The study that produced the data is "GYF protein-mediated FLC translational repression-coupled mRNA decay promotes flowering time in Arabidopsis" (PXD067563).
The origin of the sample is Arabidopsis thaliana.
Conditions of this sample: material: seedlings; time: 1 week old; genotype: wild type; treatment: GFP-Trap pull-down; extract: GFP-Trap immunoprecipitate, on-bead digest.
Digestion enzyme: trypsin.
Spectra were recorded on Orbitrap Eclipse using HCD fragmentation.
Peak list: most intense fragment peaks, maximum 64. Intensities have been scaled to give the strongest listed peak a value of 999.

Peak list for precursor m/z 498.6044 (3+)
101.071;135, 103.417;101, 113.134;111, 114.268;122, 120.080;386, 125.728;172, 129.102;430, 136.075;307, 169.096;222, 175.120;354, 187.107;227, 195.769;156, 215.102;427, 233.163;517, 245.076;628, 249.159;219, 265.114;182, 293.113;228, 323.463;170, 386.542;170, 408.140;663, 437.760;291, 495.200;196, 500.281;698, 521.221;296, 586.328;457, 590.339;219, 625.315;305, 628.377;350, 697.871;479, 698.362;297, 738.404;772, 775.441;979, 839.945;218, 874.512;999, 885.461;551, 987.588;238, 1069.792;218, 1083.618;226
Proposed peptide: VDEYIVFKPLDR
Confidence: 0.99
Measured neutral mass: 1492.791 Da; Stretches of unproven order: E3-Y4, P9-D11
Peaks accounted for:
101.071;135 n/a, 103.417;101 n/a, 113.134;111 n/a, 114.268;122 n/a, 120.080;386 imm. F, 125.728;172 n/a, 129.102;430 n/a, 136.075;307 imm. Y, 169.096;222 n/a, 175.120;354 y1+, 187.107;227 a2+, 195.769;156 n/a, 215.102;427 b2+, 233.163;517 n/a, 245.076;628 int(DE), 249.159;219 n/a, 265.114;182 n/a, 293.113;228 int(EY), 323.463;170 n/a, 386.542;170 n/a, 408.140;663 int(DEY), 437.760;291 y7++, 495.200;196 n/a, 500.281;698 y4+, 521.221;296 int(DEYI), 586.328;457 n/a, 590.339;219 n/a, 625.315;305 n/a, 628.377;350 y5+, 697.871;479 y11++, 698.362;297 n/a, 738.404;772 n/a, 775.441;979 y6+, 839.945;218 n/a, 874.512;999 y7+, 885.461;551 n/a, 987.588;238 y8+, 1069.792;218 n/a, 1083.618;226 n/a